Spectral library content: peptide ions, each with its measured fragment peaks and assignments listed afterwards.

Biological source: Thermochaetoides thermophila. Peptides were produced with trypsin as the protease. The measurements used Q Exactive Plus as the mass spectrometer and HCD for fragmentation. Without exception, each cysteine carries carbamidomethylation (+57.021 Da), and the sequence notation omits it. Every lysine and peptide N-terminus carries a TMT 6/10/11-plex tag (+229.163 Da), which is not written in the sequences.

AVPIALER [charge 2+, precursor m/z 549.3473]
943.569 = 100%
942.570 = 60%
940.560 = 43%
939.560 = 12%
925.544 = 5%
923.577 = 21% (b7)
868.524 = 20%
797.487 = 23% (y7)
794.533 = 22% (b6)
744.484 = 9%
698.419 = 77% (y6)
681.449 = 65% (b5)
681.392 = 6% (y6-NH3)
653.456 = 5% (a5)
610.411 = 33% (b4)
582.418 = 7% (a4)
540.341 = 7% (parent-H2O++)
515.695 = 6%
497.329 = 5% (b3)
471.256 = 5% (y4-NH3)
400.275 = 72% (b2)
400.220 = 8% (y3-NH3)
399.272 = 4%
376.275 = 10%
372.280 = 18% (a2)
341.228 = 6%
304.161 = 4% (y2)
301.206 = 50% (b1)
287.134 = 11% (y2-NH3)
282.180 = 8% (internal PIA)
273.212 = 13% (a1)
269.124 = 8%
249.167 = 8%
248.180 = 6%
243.133 = 5% (internal LE)
230.170 = 37% (tag ion)
175.119 = 68% (y1)
158.092 = 8% (y1-NH3)
120.081 = 5%
112.087 = 5% (immonium R-NH3)
Certainty: 0.99

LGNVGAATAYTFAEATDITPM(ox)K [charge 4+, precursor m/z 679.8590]
1230.664 = 8% (b11-H2O)
1147.629 = 11% (b10)
984.565 = 30% (b9)
938.586 = 9%
913.529 = 20% (b8)
897.535 = 8%
895.519 = 12% (b8-H2O)
873.558 = 12%
862.022 = 8%
812.482 = 33% (b7)
798.468 = 12%
782.497 = 15%
741.444 = 47% (b6)
721.410 = 29% (y4)
689.366 = 8%
685.382 = 11%
670.407 = 49% (b5)
657.413 = 20% (y4-CH4SO)
620.362 = 100% (y3)
615.836 = 10%
613.386 = 18% (b4)
556.364 = 60% (y3-CH4SO)
523.308 = 11% (y2)
514.317 = 20% (b3)
483.781 = 25%
459.312 = 11% (y2-CH4SO)
457.268 = 15%
448.262 = 33%
376.274 = 38% (y1)
371.225 = 20%
361.208 = 11% (y4++)
335.707 = 24%
310.685 = 56% (y3++)
278.685 = 11% (y3-CH4SO++)
248.180 = 8%
237.086 = 10%
230.170 = 15% (tag ion)
155.081 = 10%
136.075 = 29% (immonium Y)
120.080 = 18% (immonium F)
Certainty: 0.99

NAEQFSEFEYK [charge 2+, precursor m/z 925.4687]
1692.808 = 47%
1675.781 = 12%
1620.761 = 12%
1506.734 = 19% (y10)
1474.674 = 13% (b10)
1436.690 = 16%
1435.701 = 15% (y9)
1311.601 = 46% (b9)
1306.650 = 26% (y8)
1182.554 = 25% (b8)
1178.590 = 39% (y7)
1076.555 = 10%
1035.493 = 42% (b7)
1031.523 = 52% (y6)
1021.491 = 12%
944.489 = 17% (y5)
916.960 = 93% (parent-NH3++)
916.465 = 39% (parent-H2O++)
906.451 = 23% (b6)
819.418 = 37% (b5)
815.450 = 40% (y4)
791.422 = 16% (a5)
693.299 = 16%
672.350 = 54% (b4)
668.381 = 23% (y3)
644.354 = 15% (a4)
570.381 = 14%
544.292 = 57% (b3)
539.338 = 53% (y2)
516.297 = 13% (a3)
415.249 = 28% (b2)
387.255 = 12% (a2)
376.274 = 59% (y1)
344.212 = 38% (b1)
303.177 = 14%
248.180 = 43%
230.170 = 100% (tag ion)
173.468 = 35%
102.885 = 16%
102.830 = 18%
Certainty: 0.99